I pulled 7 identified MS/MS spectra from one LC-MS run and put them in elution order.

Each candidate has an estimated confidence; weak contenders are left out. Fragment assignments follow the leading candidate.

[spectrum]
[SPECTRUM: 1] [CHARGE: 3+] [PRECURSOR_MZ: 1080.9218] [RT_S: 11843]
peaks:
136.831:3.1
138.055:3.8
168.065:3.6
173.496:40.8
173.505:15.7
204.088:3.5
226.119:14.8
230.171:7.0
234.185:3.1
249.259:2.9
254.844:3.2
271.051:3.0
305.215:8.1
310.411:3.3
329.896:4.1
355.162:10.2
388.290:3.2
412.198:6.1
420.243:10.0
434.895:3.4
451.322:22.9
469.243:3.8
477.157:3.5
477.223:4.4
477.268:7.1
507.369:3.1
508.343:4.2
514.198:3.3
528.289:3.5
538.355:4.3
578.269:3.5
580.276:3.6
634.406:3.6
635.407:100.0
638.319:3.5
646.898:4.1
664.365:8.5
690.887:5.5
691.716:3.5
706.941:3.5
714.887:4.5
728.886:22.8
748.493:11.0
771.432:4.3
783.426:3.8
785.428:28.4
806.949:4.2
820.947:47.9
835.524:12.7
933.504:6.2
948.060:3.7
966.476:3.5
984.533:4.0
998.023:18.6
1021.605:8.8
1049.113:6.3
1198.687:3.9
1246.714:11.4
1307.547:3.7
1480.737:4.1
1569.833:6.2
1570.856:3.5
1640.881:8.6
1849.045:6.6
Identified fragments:
- internal-PQ, 226.119
- tag ion, 305.215
- internal-PQE, 355.162
- internal-PQW, 412.198
- b1, 420.243
- y1, 451.322
- y2, 538.355
- internal-PQEPQ, 580.276
- y3, 635.407
- b3, 638.319
- b6^2+, 664.365
- b7^2+, 728.886
- y4, 748.493
- b8^2+, 785.428
- b9^2+, 820.947
- y5, 835.524
- b11^2+, 933.504
- b12^2+, 998.023
- y6, 1021.605
- b5, 1198.687
- y8, 1246.714
- b9, 1640.881
Sequence: [+304.2071]-DSMQK[+304.2071]EELAPQEPQWSLPSK[+304.2071]
Probability correct: 99%
Other possibilities: none found
Explained intensity: 63%; Source protein: MAP7 domain-containing protein 1 (Map7d1, A2AJI0); Taxon: Mus musculus; Neutral mass: 3239.744 Da

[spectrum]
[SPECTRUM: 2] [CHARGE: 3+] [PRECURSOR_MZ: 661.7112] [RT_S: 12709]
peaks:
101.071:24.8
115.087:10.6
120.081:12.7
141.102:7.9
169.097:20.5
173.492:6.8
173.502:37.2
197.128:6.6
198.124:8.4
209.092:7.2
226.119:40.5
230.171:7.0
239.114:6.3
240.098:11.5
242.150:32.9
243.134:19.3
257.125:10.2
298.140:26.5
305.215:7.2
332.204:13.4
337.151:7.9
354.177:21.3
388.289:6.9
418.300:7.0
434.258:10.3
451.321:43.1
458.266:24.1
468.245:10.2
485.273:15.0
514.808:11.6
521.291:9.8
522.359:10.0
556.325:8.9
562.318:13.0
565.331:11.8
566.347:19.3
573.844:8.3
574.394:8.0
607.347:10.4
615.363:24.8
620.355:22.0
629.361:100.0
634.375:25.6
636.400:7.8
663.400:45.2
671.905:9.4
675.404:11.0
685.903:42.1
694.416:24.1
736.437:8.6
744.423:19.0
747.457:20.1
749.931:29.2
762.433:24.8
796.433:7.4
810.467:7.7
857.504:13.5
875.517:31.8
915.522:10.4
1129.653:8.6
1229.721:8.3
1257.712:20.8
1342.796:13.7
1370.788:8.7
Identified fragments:
- Imm-Q, 101.071
- tag ion, 305.215
- y1, 451.321
- b2, 521.291
- y2, 522.359
- b3, 634.375
- y3, 636.400
- b4, 747.457
- y4, 796.433
- b5-18, 857.504
- b5, 875.517
Sequence: [+304.2071]-SELLQQALC[+57.0215]NAK[+304.2071]
Probability correct: 98%
Other possibilities: none found
Explained intensity: 18%; Source protein: Dystonin (Dst, S4R1P5); Taxon: Mus musculus; Neutral mass: 1982.112 Da

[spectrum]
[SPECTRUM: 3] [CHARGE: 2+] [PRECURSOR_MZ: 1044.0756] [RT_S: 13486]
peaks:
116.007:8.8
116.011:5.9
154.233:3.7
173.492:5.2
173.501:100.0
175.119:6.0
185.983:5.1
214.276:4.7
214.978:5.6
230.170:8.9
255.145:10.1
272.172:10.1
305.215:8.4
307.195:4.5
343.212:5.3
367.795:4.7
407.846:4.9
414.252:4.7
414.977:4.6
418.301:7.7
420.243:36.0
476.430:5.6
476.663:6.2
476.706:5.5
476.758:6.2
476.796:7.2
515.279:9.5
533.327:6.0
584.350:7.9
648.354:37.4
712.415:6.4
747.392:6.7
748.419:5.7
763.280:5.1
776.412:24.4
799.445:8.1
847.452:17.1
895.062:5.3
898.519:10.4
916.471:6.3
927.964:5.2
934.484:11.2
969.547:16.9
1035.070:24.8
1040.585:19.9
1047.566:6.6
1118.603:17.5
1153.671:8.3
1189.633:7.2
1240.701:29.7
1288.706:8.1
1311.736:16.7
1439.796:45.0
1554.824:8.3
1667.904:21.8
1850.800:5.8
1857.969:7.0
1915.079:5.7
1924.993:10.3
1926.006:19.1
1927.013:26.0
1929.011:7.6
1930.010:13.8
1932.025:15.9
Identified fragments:
- y1, 175.119
- y2-17, 255.145
- y2, 272.172
- tag ion, 305.215
- y3, 343.212
- b1, 420.243
- y9-17^2+, 476.758
- b2, 533.327
- y5, 584.350
- b3, 648.354
- y6, 712.415
- a4, 748.419
- b4, 776.412
- y7, 799.445
- b5, 847.452
- y8, 898.519
- b6-18, 916.471
- b6, 934.484
- y9, 969.547
- prec-18^2+, 1035.070
- y10, 1040.585
- b7, 1047.566
- b8, 1118.603
- y11, 1153.671
- b9, 1189.633
- y12, 1240.701
- b10, 1288.706
- y13, 1311.736
- y14, 1439.796
- y15, 1554.824
- y16, 1667.904
Sequence: [+304.2071]-DLDQASLAAVSQQLAPR
Probability correct: 99%
Other possibilities: none found
Explained intensity: 57%; Source protein: Talin-1 (Tln1, P26039); Taxon: Mus musculus; Neutral mass: 2086.137 Da

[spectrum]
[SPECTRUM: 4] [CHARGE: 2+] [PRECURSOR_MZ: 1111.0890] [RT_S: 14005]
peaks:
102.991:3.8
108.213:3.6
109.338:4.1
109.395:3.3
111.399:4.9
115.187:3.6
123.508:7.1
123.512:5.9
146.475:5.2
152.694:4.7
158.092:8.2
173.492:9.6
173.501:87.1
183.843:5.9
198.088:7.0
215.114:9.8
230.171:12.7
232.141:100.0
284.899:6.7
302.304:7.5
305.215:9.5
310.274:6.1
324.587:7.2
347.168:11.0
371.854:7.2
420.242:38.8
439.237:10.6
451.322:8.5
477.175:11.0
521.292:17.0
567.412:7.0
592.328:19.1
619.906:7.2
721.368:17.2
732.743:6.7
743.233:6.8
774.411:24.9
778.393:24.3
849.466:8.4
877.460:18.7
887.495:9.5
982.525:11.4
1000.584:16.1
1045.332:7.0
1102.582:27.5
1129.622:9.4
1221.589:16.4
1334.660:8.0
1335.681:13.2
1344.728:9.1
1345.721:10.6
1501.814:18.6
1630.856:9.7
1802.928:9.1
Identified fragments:
- y1-17, 158.092
- y2-17, 215.114
- y2, 232.141
- tag ion, 305.215
- y3, 347.168
- b1, 420.242
- b2, 521.292
- b3, 592.328
- b4, 721.368
- y8, 774.411
- b5, 778.393
- a6, 849.466
- b6, 877.460
- y9, 887.495
- y10, 1000.584
- prec-17^2+, 1102.582
- y11, 1129.622
- b9, 1221.589
- y13, 1344.728
- y13 isotope, 1345.721
Sequence: [+304.2071]-DTAEGVSQELISAGLVDGR
Probability correct: 99%
Other possibilities: none found
Explained intensity: 55%; Neutral mass: 2220.163 Da

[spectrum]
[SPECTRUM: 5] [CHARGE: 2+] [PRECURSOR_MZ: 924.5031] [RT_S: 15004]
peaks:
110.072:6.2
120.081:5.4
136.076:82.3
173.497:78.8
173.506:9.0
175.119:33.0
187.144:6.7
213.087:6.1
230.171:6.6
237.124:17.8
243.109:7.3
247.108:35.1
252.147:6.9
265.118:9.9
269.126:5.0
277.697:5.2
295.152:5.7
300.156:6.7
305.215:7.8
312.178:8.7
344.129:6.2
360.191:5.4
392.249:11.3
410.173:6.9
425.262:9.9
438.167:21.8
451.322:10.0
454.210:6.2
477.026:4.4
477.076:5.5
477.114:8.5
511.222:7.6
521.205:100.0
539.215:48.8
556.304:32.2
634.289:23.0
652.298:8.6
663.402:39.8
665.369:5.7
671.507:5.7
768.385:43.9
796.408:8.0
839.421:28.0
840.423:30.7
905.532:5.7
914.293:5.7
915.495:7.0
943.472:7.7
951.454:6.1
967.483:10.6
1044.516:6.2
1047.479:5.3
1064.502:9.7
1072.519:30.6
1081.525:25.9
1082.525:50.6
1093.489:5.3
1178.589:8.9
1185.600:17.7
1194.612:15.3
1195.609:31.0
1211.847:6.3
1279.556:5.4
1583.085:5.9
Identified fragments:
- Imm-F, 120.081
- tag ion, 305.215
- b1, 392.249
- y3, 663.402
- b3, 665.369
- b4, 796.408
- y5, 905.532
- prec-18^2+, 915.495
- b5, 943.472
- a6, 1044.516
- b6, 1072.519
- b7, 1185.600
Sequence: [+304.2071]-SLC[+57.0215]MFEIPK[+304.2071]D
Probability correct: 90%
Other possibilities: none found
Explained intensity: 14%; Source protein: Mediator of RNA polymerase II transcription subunit 9 (Med9, Q8VCS6); Taxon: Mus musculus; Neutral mass: 1846.992 Da

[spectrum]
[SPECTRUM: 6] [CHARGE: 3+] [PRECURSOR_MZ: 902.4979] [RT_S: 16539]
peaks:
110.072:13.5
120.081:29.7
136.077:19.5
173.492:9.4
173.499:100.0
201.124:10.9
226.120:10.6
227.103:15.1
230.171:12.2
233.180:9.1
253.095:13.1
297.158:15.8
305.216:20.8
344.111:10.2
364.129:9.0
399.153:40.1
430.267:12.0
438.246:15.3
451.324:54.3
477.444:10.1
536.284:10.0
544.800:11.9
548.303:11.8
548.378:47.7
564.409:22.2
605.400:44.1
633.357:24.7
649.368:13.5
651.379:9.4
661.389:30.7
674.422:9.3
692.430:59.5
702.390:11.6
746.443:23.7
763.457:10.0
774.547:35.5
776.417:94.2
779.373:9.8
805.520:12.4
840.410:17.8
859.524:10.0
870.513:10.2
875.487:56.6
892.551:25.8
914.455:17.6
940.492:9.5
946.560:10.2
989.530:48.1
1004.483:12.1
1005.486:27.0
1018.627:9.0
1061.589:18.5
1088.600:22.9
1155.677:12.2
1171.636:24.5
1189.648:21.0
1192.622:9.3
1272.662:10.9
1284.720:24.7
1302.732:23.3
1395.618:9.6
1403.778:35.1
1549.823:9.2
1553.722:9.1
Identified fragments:
- internal-VT, 201.124
- internal-PE, 227.103
- tag ion, 305.216
- internal-PEGD, 399.153
- y1, 451.324
- b3, 548.303
- y2, 548.378
- y3, 605.400
- b4, 661.389
- y4-18, 674.422
- y4, 692.430
- y11^2+, 702.390
- b5, 776.417
- y5, 805.520
- b6, 875.487
- y6, 892.551
- b7, 989.530
- b8, 1088.600
- b9-18, 1171.636
- b9, 1189.648
- b10-18, 1284.720
- b10, 1302.732
- y11, 1403.778
Sequence: [+304.2071]-GEGLDVNVTLPEGDISISGPK[+304.2071]
Probability correct: 99%
Other possibilities: none found
Explained intensity: 53%; Source protein: AHNAK nucleoprotein (Ahnak, E9Q616); Taxon: Mus musculus; Neutral mass: 2704.472 Da

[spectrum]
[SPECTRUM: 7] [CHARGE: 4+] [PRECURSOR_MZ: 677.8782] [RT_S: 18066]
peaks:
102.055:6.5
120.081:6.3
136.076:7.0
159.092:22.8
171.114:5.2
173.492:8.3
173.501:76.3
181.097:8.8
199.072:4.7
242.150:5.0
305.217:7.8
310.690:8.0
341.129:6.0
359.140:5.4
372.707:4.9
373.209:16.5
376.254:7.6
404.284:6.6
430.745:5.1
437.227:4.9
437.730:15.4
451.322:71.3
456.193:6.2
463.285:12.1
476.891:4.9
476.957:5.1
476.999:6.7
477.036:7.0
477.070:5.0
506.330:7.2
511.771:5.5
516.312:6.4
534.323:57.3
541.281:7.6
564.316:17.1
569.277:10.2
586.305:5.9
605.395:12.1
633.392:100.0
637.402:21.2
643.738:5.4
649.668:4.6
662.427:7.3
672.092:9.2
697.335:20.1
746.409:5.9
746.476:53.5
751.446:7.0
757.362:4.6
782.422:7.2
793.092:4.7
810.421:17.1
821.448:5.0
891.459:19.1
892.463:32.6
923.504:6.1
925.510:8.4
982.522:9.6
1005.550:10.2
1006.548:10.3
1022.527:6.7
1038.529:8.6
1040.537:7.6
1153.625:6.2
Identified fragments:
- Imm-W, 159.092
- internal-AV, 171.114
- internal-IQ, 242.150
- tag ion, 305.217
- y2-17^2+, 310.690
- internal-PTC[+57.0215]-18, 341.129
- internal-PTC[+57.0215], 359.140
- b1, 376.254
- y1, 451.322
- internal-PPTC[+57.0215], 456.193
- b2, 463.285
- a3, 506.330
- y6-18^2+, 511.771
- b3-18, 516.312
- b3, 534.323
- internal-PPTC[+57.0215]I, 569.277
- a4, 605.395
- b4, 633.392
- y2, 637.402
- internal-PPTC[+57.0215]IQ, 697.335
- b5, 746.476
- y3, 751.446
- y4-17, 821.448
- y5, 925.510
- y6-18, 1022.527
- y6, 1040.537
- y7, 1153.625
Sequence: [+304.2071]-ASAVLPPTC[+57.0215]IQLLDSSNWK[+304.2071]
Probability correct: 99%
Other possibilities: none found
Explained intensity: 56%; Source protein: Cytoskeleton-associated protein 5 (Ckap5, A2AGT5); Taxon: Mus musculus; Neutral mass: 2707.484 Da

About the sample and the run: Organism of origin: Mus musculus. Proteins were cut into peptides with trypsin. The fragmentation method was HCD, and the measurements were made on Orbitrap Fusion.